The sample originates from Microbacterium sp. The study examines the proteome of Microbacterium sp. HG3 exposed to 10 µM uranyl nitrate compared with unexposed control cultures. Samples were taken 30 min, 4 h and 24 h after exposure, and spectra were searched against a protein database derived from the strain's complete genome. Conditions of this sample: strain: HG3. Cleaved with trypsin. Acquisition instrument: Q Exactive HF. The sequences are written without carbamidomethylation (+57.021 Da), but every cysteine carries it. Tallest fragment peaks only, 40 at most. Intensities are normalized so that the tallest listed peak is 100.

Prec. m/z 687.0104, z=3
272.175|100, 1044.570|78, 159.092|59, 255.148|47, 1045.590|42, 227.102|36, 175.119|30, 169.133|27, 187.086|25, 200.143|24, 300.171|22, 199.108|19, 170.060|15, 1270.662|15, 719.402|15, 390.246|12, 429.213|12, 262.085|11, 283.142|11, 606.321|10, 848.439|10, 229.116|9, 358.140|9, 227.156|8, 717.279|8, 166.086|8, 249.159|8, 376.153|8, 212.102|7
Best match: WIEVM(ox)NPEPVELTDKSR
Confidence in the match: 0.99
Next best: none found
Monoisotopic mass: 2058.0092 Da | Precursor mass error: +0.1 ppm | Matched intensity: 66% | Bonds covered: 9 of 16 | Measured neutral mass: 2058.009 Da
Peak assignments:
* 175.119 = y1
* 390.246 = y3
* 606.321 = y5
* 719.402 = y6
* 848.439 = y7
* 1044.570 = y9
* 1270.662 = y11
* 300.171 = b2
* 429.213 = b3
* 272.175 = a2
* 199.108 = internal PE-CO
* 212.102 = internal NP
* 227.102 = internal PE
* 262.085 = internal M(ox)N
* 358.140 = internal EVM(ox)-H2O
* 376.153 = internal EVM(ox)
* 159.092 = Imm-W